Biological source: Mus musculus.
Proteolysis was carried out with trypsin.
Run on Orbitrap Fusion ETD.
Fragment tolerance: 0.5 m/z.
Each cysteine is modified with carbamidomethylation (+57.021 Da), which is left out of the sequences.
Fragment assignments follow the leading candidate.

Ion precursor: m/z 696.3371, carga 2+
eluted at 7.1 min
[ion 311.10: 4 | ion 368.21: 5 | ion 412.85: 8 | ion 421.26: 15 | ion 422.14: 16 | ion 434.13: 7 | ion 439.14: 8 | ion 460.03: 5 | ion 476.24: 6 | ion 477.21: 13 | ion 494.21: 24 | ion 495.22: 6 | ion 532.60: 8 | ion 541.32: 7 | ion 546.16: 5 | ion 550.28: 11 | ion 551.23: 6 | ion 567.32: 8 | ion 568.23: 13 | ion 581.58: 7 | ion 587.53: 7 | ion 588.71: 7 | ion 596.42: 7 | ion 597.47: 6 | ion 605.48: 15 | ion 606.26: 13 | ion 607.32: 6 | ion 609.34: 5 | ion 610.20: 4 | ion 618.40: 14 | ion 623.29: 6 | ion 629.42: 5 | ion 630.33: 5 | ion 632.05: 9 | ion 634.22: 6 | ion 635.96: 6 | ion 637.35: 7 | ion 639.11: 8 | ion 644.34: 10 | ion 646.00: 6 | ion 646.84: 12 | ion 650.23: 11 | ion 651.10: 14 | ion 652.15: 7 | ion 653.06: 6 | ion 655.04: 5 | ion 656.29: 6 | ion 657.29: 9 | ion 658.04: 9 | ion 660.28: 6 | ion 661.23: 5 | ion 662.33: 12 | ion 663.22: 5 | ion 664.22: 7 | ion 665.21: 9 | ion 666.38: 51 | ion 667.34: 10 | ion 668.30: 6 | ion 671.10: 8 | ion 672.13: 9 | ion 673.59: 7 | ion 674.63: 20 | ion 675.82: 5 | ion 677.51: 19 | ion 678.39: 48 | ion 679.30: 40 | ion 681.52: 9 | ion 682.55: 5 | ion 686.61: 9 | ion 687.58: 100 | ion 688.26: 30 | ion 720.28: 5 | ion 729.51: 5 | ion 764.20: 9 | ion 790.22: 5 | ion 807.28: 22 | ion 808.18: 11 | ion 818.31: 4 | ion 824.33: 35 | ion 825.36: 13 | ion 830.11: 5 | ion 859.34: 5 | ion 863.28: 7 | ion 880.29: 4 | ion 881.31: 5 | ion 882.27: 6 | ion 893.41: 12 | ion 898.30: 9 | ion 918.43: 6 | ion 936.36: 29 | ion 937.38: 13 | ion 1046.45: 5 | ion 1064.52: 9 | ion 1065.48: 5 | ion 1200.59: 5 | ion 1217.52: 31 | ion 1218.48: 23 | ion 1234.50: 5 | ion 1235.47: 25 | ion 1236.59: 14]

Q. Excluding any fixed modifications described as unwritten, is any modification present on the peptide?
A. Yes. Present: cyclisation to pyroglutamate on the N-terminus.

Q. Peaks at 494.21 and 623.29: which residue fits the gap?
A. A residue mass of 129.04, that of glutamate (E), matches the observed gap of 129.08.

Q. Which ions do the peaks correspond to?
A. [(311.10, "b3"), (421.26, "b4-H2O"), (422.14, "b4-NH3"), (439.14, "b4"), (476.24, "y3-H2O"), (477.21, "y3-NH3 or y7 2+"), (494.21, "y3"), (495.22, "y3 isotope"), (550.28, "b5-H2O"), (568.23, "b5"), (605.48, "y9 2+"), (623.29, "y4"), (637.35, "b6-H2O"), (687.58, "parent-H2O 2+"), (688.26, "parent-NH3 2+"), (720.28, "y5-NH3"), (807.28, "y6-NH3"), (808.18, "y6-NH3 isotope"), (824.33, "y6"), (825.36, "y6 isotope"), (880.29, "b8-H2O"), (881.31, "b8-NH3"), (898.30, "b8"), (936.36, "y7-NH3"), (937.38, "y7-NH3 isotope"), (1064.52, "y8-NH3"), (1065.48, "y8-NH3 isotope"), (1200.59, "b10-NH3"), (1217.52, "b10"), (1218.48, "b10 isotope")]

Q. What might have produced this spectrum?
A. (-17.03)-QAKQESNEYRR
Confidence: 99%
Other candidates: n/a

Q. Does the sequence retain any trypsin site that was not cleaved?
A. Missed after K3 and R10; count 2.

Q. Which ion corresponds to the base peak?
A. Ion parent-H2O 2+ is the peak at m/z 687.58: the whole peptide after loss of water.

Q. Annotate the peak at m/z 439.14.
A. The ion b4 accounts for m/z 439.14: the first 4 residues (QAKQ), charge 1+.